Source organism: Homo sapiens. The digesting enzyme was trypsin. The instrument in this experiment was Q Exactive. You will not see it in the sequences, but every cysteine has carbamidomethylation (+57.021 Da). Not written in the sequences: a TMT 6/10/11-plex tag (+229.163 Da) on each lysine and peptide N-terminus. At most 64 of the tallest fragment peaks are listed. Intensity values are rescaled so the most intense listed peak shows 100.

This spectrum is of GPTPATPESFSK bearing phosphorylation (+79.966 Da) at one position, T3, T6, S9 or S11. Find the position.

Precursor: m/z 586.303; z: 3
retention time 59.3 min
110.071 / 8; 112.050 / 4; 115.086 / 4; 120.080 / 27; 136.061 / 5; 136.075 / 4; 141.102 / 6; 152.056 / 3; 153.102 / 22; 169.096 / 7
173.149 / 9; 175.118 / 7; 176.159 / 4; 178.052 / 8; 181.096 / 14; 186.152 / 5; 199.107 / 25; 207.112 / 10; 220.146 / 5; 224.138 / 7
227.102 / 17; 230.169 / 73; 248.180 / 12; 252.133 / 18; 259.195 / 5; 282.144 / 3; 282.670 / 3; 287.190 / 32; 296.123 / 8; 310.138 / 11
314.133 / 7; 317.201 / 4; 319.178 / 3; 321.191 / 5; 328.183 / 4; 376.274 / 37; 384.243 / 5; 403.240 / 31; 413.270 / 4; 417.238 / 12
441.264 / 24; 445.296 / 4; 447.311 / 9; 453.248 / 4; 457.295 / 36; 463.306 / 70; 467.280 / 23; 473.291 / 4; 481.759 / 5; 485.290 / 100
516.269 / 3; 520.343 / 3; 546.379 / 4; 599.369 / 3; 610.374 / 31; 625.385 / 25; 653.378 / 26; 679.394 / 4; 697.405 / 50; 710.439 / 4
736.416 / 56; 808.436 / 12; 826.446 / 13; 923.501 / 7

The signal assigned to b3 at 485.290 and b5 at 653.378 is compatible with T6 and not with T3. A fit to y4 at 697.405, y5 at 826.446 and y6 at 923.501 is obtained with T6 and not with S9. With the modification on T6 there is a fit to y2 at 463.306, y3 at 610.374 and y4 at 697.405; with it on S11 there is not. The site is T6, and the peptide is written GPTPAT(+79.97)PESFSK.

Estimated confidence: 99%
Ion assignments: {"120.08": "immonium F", "141.10": "int. PA-CO", "169.10": "int. PA", "181.10": "int. PT-H2O", "199.11": "int. PT", "227.10": "int. PE", "230.17": "intact tag", "259.20": "a1", "287.19": "b1", "296.12": "int. PES-H2O", "314.13": "int. PES", "376.27": "y1", "384.24": "b2", "445.30": "y2-H2O", "453.25": "y6-H2O++", "457.30": "a3", "463.31": "y2", "467.28": "b3-H2O", "485.29": "b3", "610.37": "y3", "625.39": "a5", "653.38": "b5", "679.39": "y4-H2O", "697.41": "y4", "736.42": "b6-H3PO4", "808.44": "y5-H2O", "826.45": "y5", "923.50": "y6"}